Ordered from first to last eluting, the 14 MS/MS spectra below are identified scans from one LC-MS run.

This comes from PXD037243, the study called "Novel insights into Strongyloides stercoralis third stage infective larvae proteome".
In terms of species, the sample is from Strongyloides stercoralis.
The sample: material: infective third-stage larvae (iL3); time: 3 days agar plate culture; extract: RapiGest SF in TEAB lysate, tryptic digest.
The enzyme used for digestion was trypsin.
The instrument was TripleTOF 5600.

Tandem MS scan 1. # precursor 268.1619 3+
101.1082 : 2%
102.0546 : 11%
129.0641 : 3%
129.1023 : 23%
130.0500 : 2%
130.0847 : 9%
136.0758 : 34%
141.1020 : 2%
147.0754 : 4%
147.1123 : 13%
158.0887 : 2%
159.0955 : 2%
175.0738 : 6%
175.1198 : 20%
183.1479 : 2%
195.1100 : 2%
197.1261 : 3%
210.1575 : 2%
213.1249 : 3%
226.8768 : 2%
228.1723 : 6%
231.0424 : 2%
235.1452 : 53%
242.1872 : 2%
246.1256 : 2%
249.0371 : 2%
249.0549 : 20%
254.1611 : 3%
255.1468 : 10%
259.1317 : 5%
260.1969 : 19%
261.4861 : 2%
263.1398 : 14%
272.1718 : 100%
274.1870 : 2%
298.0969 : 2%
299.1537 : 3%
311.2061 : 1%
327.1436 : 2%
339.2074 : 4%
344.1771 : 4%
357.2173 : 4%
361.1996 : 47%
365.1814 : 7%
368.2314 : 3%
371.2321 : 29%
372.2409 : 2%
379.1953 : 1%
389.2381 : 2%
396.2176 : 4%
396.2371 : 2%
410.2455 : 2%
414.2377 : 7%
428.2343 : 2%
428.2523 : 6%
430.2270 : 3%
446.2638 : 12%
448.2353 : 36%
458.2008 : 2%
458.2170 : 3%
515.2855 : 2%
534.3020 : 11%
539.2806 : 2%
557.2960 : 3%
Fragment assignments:
  147.1123 y1
  260.1969 y2
  389.2381 y3
  446.2638 y4
  228.1723 b2
  357.2173 b3
  414.2377 b4
  129.1023 y1-18
  130.0847 y1-17
  242.1872 y2-18
  371.2321 y3-18
  428.2523 y4-18
  557.2960 y5-18
  210.1575 b2-18
  339.2074 b3-18
  396.2176 b4-18
  263.1398 b5-18^2
  101.1082 a1
  102.0546 Imm-E
Ranked matches:
1) KVEGELK (0.95)
Chemical formula: C35H63N9O12 | Theoretical neutral mass: 801.4596 Da | Bonds covered: 5 of 6

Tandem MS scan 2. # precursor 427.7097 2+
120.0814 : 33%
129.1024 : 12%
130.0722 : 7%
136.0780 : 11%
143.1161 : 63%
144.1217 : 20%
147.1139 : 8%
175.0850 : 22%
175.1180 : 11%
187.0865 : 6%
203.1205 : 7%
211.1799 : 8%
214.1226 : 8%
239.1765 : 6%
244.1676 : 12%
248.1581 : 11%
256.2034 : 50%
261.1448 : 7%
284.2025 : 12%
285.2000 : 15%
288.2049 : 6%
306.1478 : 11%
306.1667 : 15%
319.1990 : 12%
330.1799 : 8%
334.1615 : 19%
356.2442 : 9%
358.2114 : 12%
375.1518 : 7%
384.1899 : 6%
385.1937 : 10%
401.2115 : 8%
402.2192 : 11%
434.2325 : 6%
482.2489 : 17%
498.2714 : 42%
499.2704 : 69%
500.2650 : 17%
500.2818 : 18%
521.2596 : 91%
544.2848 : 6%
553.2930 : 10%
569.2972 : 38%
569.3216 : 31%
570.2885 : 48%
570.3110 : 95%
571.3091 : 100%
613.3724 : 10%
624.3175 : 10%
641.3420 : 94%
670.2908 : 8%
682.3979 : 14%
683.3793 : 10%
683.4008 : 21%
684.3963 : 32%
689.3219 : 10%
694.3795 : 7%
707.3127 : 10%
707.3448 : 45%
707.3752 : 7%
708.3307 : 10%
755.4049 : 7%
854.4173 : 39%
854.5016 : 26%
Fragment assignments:
  147.1139 y1
  248.1581 y2
  319.1990 y3
  434.2325 y4
  521.2596 y5
  707.3448 y6
  334.1615 b2
  129.1024 y1-18
  689.3219 y6-18
  306.1667 a2
  120.0814 Imm-F
Ranked matches:
1) FWSDATK (0.99)
Chemical formula: C40H55N9O12 | Theoretical neutral mass: 853.3970 Da | Bonds covered: 6 of 6

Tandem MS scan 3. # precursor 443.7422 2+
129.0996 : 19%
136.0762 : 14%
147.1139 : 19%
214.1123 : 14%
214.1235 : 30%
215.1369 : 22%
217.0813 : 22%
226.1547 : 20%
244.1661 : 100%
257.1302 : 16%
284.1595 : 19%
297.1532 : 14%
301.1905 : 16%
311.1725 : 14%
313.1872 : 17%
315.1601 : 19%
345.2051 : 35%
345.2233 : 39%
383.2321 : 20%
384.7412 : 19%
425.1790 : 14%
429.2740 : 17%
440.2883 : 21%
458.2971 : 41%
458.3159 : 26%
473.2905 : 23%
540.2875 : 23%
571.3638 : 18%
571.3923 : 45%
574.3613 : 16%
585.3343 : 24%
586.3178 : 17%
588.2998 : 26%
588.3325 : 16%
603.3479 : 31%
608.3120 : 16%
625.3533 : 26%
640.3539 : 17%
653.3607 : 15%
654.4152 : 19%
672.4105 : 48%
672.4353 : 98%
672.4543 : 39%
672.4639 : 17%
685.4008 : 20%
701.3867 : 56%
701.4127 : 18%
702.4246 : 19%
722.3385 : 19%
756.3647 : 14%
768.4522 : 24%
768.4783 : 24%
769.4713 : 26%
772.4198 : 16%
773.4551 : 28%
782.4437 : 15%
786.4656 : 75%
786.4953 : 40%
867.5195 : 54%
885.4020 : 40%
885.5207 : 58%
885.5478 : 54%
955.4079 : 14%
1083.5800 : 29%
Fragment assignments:
  473.2905 y4
  588.2998 y5
  701.3867 y6
  772.4198 y7
Ranked matches:
1) NALDNAIR (0.90)
Chemical formula: C36H63N13O13 | Theoretical neutral mass: 885.4668 Da | Bonds covered: 4 of 7

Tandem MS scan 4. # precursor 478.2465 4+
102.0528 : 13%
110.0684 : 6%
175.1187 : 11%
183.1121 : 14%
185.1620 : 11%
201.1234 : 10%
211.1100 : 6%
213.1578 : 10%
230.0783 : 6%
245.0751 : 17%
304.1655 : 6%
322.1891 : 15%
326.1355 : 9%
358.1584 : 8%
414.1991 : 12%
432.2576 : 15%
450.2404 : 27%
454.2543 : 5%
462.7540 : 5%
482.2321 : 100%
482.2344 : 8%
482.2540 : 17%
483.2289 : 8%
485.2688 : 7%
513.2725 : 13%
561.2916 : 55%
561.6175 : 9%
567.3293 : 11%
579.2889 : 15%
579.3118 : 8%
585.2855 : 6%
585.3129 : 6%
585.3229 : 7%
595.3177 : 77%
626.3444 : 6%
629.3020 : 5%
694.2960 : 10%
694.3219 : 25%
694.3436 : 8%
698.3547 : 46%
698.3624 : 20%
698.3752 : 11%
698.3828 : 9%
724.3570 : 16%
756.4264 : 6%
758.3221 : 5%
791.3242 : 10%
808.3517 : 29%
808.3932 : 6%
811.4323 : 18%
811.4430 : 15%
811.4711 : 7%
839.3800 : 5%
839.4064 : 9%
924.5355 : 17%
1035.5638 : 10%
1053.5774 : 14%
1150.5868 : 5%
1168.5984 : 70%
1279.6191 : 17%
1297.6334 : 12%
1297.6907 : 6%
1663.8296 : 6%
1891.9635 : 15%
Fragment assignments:
  175.1187 y1
  304.1655 y2
  432.2576 y3
  561.2916 y4
  698.3547 y5
  811.4430 y6
  924.5355 y7
  1053.5774 y8
  1168.5984 y9
  1297.6334 y10
  579.2889 b14^3
  454.2543 y7-17^2
  1035.5638 y8-18
  1150.5868 y9-18
  1279.6191 y10-18
  1663.8296 y13-18
  211.1100 b2-18
  326.1355 b3-18
  482.2344 b4-18
  483.2289 b4-17
  595.3177 b5-18
  724.3570 b6-18
  839.3800 b7-18
  201.1234 a2
  245.0751 int(ED)
  358.1584 int(LED)
  110.0684 Imm-H
Ranked matches:
1) EVDRLEDELLHEKER (0.99)
Chemical formula: C80H132N24O30 | Theoretical neutral mass: 1908.9541 Da | Bonds covered: 10 of 14

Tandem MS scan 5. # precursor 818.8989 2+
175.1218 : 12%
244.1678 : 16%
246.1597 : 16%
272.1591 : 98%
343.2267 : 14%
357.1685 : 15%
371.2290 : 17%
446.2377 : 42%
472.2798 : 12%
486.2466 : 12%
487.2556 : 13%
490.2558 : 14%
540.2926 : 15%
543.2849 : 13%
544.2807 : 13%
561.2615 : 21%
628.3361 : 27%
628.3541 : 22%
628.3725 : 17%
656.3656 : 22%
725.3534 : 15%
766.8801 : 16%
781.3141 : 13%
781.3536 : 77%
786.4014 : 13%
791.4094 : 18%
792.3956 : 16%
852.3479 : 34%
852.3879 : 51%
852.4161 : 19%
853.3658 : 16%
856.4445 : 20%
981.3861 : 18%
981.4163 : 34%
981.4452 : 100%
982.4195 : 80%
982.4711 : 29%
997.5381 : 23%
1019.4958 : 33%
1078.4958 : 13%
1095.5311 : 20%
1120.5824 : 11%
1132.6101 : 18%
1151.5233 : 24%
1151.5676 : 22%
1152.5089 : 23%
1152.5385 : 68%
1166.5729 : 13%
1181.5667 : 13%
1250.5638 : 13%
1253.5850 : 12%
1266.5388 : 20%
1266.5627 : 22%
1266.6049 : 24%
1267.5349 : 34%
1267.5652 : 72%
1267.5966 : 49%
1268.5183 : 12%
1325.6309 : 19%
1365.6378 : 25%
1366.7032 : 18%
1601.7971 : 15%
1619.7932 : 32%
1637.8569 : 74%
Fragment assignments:
  175.1218 y1
  246.1597 y2
  446.2377 y4
  561.2615 y5
  781.3536 y7
  852.3879 y8
  981.4163 y9
  1151.5233 y11
  1266.5627 y12
  1365.6378 y13
  272.1591 b3
  371.2290 b4
  486.2466 b5
  543.2849 b6
  656.3656 b7
  856.4445 b9
  244.1678 a3
  628.3725 a7
Ranked matches:
1) TGLVDGIEAGYDAEAR (0.99)
Chemical formula: C69H109N19O27 | Theoretical neutral mass: 1635.7740 Da | Bonds covered: 11 of 15

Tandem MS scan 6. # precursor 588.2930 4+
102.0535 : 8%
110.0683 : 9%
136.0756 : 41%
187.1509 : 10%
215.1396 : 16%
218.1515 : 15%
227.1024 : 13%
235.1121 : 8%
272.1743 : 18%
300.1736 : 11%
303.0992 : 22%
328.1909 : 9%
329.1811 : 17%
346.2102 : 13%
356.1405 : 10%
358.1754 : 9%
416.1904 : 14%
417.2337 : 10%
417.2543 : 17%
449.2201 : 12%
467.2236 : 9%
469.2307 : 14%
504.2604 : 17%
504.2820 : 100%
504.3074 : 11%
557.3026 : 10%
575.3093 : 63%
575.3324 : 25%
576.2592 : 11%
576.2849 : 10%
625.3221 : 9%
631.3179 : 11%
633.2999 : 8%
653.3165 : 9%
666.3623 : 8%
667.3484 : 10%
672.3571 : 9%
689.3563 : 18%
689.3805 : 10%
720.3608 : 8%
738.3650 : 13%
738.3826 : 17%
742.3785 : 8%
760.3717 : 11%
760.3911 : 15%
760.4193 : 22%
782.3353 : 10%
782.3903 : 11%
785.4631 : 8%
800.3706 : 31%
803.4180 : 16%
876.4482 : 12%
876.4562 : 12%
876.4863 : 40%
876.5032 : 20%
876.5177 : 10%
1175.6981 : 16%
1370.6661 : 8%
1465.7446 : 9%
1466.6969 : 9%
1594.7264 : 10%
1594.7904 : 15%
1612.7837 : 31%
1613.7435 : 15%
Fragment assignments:
  218.1515 y2
  346.2102 y3
  417.2543 y4
  504.2820 y5
  575.3093 y6
  738.3826 y7
  467.2236 b4
  653.3165 b5
  800.3706 b6
  742.3785 b12^2
  1612.7837 b13
  329.1811 y3-17
  557.3026 y6-18
  720.3608 y7-18
  449.2201 b4-18
  504.2604 b8-18^2
  633.2999 b10-18^2
  1465.7446 b12-18
  1466.6969 b12-17
  1594.7264 b13-18
  102.0535 a1
  215.1396 a2
  227.1024 int(PE)
  358.1754 int(ASAQ)
  469.2307 int(PEEL)
  136.0756 Imm-Y
Ranked matches:
1) EISHWFKPEELSEYASAQAK (0.90)
Chemical formula: C107H156N26O34 | Theoretical neutral mass: 2349.1277 Da | Bonds covered: 10 of 19

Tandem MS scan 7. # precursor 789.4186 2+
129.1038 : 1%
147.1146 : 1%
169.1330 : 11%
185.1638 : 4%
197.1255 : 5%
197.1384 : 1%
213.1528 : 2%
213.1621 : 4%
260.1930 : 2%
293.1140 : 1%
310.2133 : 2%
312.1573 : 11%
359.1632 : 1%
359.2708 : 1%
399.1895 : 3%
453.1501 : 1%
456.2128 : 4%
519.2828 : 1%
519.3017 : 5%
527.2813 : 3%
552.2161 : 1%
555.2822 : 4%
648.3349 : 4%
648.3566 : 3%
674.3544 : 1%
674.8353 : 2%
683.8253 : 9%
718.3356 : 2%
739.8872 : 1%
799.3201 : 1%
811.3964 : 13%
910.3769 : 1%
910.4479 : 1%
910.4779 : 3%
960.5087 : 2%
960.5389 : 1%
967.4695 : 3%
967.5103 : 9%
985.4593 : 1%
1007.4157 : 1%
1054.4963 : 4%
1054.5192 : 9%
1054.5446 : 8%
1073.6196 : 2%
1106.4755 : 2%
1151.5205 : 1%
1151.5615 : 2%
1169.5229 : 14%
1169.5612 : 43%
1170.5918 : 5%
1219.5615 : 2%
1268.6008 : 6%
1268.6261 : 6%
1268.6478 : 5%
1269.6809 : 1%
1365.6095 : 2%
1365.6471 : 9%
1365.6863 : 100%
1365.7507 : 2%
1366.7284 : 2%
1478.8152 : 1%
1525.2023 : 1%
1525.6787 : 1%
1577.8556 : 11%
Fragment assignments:
  147.1146 y1
  260.1930 y2
  359.2708 y3
  519.3017 y4
  648.3349 y5
  811.3964 y6
  910.4779 y7
  967.5103 y8
  1054.5192 y9
  1169.5612 y10
  1268.6261 y11
  1365.6863 y12
  739.8872 y13^2
  213.1621 b2
  310.2133 b3
  1219.5615 b11
  129.1038 y1-18
  1151.5205 y10-18
  674.8353 y12-17^2
  185.1638 a2
  293.1140 int(YE)
  312.1573 int(PVD)
  399.1895 int(PVDS)
  453.1501 int(YEC[Carbamidomethyl])
  456.2128 int(PVDSG)
  552.2161 int(VYEC[Carbamidomethyl])
  555.2822 int(PVDSGV)
Ranked matches:
1) VLPVDSGVYEC[Carbamidomethyl]VLK (0.99)
Chemical formula: C71H116N16O22S | Theoretical neutral mass: 1576.8171 Da | Bonds covered: 13 of 13

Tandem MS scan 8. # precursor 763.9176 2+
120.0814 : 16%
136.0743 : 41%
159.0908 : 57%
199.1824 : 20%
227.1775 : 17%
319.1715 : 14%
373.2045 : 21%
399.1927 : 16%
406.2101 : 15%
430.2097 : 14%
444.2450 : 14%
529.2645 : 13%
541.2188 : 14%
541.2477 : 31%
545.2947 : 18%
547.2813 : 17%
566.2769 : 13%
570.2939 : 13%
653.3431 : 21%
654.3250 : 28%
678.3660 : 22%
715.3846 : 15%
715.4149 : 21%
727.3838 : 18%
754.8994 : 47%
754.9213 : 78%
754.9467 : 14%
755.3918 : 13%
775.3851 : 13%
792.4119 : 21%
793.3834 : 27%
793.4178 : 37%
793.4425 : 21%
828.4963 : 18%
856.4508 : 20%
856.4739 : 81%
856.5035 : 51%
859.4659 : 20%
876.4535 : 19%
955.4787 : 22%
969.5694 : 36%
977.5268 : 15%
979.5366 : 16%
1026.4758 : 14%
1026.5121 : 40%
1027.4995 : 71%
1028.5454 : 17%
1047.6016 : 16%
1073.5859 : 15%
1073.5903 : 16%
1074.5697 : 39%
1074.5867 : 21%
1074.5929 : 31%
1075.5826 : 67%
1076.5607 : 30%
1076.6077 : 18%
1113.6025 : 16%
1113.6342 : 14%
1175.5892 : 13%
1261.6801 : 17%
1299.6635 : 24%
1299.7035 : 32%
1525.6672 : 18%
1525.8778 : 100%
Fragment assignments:
  547.2813 y5
  856.4739 y8
  969.5694 y9
  430.2097 b4
  529.2645 y5-18
  541.2477 b5-17
  653.3431 b6-18
  654.3250 b6-17
  754.8994 parent-18^2
  755.3918 parent-17^2
  120.0814 Imm-F
Ranked matches:
1) QPFGQLPVLEVDGK (0.90)
Chemical formula: C70H111N17O21 | Theoretical neutral mass: 1525.8140 Da | Bonds covered: 4 of 13

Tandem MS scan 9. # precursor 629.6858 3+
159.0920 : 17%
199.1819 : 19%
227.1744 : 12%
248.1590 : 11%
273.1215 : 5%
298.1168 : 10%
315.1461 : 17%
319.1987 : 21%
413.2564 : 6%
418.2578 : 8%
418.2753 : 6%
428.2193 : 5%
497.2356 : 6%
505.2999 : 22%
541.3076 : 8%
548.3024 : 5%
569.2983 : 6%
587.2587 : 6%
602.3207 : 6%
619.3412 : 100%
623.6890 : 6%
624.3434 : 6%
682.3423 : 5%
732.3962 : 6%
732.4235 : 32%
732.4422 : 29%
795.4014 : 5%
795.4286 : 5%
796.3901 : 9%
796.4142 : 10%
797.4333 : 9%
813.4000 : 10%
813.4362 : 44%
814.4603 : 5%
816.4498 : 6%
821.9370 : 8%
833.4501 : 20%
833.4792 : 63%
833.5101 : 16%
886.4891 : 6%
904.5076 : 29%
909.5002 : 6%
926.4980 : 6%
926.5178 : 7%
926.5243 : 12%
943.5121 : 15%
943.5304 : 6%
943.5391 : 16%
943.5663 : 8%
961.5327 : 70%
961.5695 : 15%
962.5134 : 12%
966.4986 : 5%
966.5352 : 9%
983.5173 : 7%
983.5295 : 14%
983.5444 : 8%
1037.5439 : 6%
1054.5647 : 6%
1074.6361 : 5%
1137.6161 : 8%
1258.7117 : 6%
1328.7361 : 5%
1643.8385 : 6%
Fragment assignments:
  248.1590 y2
  319.1987 y3
  418.2578 y4
  505.2999 y5
  619.3412 y6
  732.4235 y7
  833.4792 y8
  904.5076 y9
  961.5327 y10
  1074.6361 y11
  227.1744 b2
  413.2564 b3
  541.3076 b4
  813.4362 b7
  926.5178 b8
  983.5295 b9
  1054.5647 b10
  602.3207 y6-17
  816.4498 y8-17
  886.4891 y9-18
  943.5121 y10-18
  1328.7361 y14-18
  1643.8385 y16-17
  821.9370 y16-18^2
  624.3434 b5-18
  682.3423 b6-17
  795.4014 b7-18
  796.3901 b7-17
  909.5002 b8-17
  966.4986 b9-17
  1037.5439 b10-17
  1137.6161 b11-18
  199.1819 a2
  623.6890 parent-18^3
  273.1215 int(TGN)
  315.1461 int(WQ)
  159.0920 Imm-W
Ranked matches:
1) LLWQTGNIGATLNSVATK (0.99)
Chemical formula: C84H139N23O26 | Theoretical neutral mass: 1886.0262 Da | Bonds covered: 13 of 17

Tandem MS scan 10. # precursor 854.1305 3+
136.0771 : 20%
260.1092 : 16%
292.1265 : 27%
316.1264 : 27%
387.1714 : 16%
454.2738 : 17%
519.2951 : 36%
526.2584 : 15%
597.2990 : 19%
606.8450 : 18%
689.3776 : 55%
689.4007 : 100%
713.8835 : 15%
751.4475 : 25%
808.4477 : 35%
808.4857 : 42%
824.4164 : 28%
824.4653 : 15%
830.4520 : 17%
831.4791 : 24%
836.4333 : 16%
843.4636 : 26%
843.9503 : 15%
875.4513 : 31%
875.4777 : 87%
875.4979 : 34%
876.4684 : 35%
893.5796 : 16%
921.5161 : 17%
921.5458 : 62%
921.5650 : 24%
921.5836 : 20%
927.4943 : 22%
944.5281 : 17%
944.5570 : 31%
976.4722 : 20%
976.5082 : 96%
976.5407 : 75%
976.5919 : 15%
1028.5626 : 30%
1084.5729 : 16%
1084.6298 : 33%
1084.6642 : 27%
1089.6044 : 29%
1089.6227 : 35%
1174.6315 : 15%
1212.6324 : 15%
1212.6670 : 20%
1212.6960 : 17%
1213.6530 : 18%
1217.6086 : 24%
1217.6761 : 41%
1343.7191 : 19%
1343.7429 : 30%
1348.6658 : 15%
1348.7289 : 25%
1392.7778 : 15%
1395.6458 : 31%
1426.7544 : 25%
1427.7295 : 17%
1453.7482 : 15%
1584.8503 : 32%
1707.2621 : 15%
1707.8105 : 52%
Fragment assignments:
  519.2951 y5
  689.4007 y7
  875.4777 y8
  976.5082 y9
  1089.6044 y10
  1217.6761 y11
  1348.7289 y12
  454.2738 b4
  751.4475 b7
  921.5458 b9
  1084.6298 b10
  1212.6670 b11
  606.8450 b11^2
  1343.7191 b12
  1584.8503 b14
  843.4636 b15^2
  1453.7482 b13-18
  927.4943 b16-18^2
  1084.5729 b20-18^2
  260.1092 int(QM)
  136.0771 Imm-Y
Ranked matches:
1) RPLSPSIGIYQMQLTWGLSGLSR (0.99)
Chemical formula: C115H186N32O32S | Theoretical neutral mass: 2559.3632 Da | Bonds covered: 11 of 22

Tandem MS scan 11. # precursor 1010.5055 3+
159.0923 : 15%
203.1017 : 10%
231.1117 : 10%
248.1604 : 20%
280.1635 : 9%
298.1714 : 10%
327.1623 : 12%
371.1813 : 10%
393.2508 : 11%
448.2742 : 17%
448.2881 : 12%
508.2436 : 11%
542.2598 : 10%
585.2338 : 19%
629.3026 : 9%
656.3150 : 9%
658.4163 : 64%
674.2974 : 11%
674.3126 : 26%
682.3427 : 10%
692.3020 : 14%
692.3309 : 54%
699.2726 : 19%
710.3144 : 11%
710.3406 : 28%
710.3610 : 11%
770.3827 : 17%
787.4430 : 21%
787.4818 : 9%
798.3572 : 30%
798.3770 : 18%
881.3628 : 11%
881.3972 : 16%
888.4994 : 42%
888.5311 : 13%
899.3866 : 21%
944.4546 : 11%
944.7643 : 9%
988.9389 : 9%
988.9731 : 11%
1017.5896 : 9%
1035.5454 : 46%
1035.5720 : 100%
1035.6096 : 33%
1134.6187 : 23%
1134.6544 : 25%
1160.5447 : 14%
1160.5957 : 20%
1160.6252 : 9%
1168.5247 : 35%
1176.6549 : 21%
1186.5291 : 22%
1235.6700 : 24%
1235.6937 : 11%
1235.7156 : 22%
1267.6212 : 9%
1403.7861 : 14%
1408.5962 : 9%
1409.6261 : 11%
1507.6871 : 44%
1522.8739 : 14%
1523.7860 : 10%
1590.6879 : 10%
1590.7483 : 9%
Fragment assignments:
  248.1604 y2
  448.2742 y4
  658.4163 y6
  787.4430 y7
  888.4994 y8
  1035.5720 y9
  1134.6544 y10
  1235.6937 y11
  1160.5957 y20^2
  508.2436 b5
  710.3406 b7
  1408.5962 b13
  1507.6871 b14
  692.3309 b7-18
  1590.6879 b15-18
  682.3427 a7
  203.1017 int(TT)
  585.2338 int(PPC[Carbamidomethyl]TE)
  159.0923 Imm-W
Ranked matches:
1) YSGSLTTPPC[Carbamidomethyl]TENVTWTVFTEPISITK (0.90)
Chemical formula: C136H209N31O45S | Theoretical neutral mass: 3028.4740 Da | Bonds covered: 12 of 26

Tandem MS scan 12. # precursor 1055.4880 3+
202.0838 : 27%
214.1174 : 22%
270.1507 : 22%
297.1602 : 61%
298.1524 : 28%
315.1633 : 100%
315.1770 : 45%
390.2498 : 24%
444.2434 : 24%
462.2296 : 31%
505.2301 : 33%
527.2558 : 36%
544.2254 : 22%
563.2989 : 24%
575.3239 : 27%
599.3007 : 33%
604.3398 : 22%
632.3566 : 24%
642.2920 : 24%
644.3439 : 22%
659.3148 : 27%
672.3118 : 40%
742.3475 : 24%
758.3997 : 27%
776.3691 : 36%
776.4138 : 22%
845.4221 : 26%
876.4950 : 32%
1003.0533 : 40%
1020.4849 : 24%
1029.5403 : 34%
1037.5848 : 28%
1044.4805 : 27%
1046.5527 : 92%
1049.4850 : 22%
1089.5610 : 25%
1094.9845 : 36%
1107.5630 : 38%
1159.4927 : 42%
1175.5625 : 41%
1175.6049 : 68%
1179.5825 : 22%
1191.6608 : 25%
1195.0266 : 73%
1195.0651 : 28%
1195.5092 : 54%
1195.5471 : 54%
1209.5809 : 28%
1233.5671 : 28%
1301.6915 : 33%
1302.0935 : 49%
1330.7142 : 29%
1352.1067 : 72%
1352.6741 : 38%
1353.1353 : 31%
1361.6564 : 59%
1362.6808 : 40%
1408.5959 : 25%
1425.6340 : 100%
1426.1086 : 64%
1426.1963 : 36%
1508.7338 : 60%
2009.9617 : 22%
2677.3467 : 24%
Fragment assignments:
  632.3566 y5
  1046.5527 y9
  1175.5625 y10
  1361.6564 y11
  1508.7338 y12
  1094.9845 y18^2
  1159.4927 y19^2
  1195.0266 y20^2
  1352.1067 y23^2
  1425.6340 y24^2
  202.0838 b2
  315.1633 b3
  462.2296 b4
  297.1602 b3-18
  659.3148 b6-18
  1049.4850 parent-18^3
Ranked matches:
1) NSIFTNVAETDDGEYFWEGLEDEIKDK (0.90)
Chemical formula: C140H202N32O52 | Theoretical neutral mass: 3163.4146 Da | Bonds covered: 11 of 26

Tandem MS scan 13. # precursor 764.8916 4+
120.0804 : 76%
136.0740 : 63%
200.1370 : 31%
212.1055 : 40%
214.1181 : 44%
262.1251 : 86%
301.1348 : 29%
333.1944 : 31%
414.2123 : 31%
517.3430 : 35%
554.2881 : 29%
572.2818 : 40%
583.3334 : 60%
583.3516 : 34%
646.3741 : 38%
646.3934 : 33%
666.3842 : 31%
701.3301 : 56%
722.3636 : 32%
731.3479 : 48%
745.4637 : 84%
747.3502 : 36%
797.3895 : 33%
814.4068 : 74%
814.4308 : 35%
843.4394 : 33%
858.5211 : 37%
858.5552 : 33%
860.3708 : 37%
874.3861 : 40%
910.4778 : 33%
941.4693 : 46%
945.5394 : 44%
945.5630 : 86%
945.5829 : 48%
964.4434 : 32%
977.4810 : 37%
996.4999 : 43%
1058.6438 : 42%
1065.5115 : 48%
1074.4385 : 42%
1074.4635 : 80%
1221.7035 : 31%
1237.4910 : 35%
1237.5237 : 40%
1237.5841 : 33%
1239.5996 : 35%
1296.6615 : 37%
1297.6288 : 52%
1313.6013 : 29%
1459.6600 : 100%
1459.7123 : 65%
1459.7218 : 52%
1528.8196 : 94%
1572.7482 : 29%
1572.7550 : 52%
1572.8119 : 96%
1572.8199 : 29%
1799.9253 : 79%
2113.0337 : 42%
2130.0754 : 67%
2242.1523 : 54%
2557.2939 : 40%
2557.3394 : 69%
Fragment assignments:
  333.1944 y2
  583.3334 y4
  1239.5996 y10
  1459.7123 y12
  1572.7550 y13
  843.4394 y14^2
  1799.9253 y15
  2130.0754 y18
  1065.5115 y18^2
  572.2818 b5
  701.3301 b6
  814.4068 b7
  554.2881 y9-17^2
  2113.0337 y18-17
  797.3895 b7-17
  910.4778 b8-17
  1297.6288 b23-17^2
  414.2123 int(WNI)
  666.3842 int(PNVELL)
  120.0804 Imm-F
  136.0740 Imm-Y
Ranked matches:
1) FNPNVELLGSWNIIYGDQDQAVHLWK (0.90)
Chemical formula: C142H206N36O40 | Theoretical neutral mass: 3055.5192 Da | Bonds covered: 11 of 25

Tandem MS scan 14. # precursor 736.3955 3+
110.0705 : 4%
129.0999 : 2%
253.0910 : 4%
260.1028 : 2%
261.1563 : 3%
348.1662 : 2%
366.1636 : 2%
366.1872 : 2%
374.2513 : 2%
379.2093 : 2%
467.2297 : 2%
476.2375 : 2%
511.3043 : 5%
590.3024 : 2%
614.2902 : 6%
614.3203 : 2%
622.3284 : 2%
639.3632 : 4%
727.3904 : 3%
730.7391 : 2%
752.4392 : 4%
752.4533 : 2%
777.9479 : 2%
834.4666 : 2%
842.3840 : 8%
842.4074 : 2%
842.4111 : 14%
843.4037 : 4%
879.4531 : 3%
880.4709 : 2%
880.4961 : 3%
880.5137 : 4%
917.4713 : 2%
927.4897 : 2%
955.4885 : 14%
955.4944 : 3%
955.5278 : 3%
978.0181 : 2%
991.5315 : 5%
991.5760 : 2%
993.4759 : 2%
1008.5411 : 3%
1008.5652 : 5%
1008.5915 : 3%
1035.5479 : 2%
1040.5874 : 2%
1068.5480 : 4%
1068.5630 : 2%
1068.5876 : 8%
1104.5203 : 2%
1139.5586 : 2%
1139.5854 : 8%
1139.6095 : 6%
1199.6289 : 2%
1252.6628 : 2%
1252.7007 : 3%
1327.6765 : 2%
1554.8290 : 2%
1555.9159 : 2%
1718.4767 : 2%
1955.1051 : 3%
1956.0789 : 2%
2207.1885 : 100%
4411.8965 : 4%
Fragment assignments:
  261.1563 y2
  511.3043 y4
  639.3632 y5
  752.4392 y6
  880.4961 y7
  1008.5652 y8
  1139.6095 y9
  1252.7007 y10
  1955.1051 y16
  1035.5479 y17^2
  253.0910 b2
  467.2297 b4
  614.2902 b5
  727.3904 b6
  842.4074 b7
  955.4885 b8
  1068.5630 b9
  1199.6289 b10
  1327.6765 b11
  917.4713 b15^2
  622.3284 y5-17
  991.5315 y8-17
  348.1662 b3-18
  1040.5874 a9
  379.2093 int(IQH)
  110.0705 Imm-H
Ranked matches:
1) HDLTFLDLLMQQIQHLNK (0.99)
Chemical formula: C99H159N27O28S | Theoretical neutral mass: 2206.1569 Da | Bonds covered: 15 of 17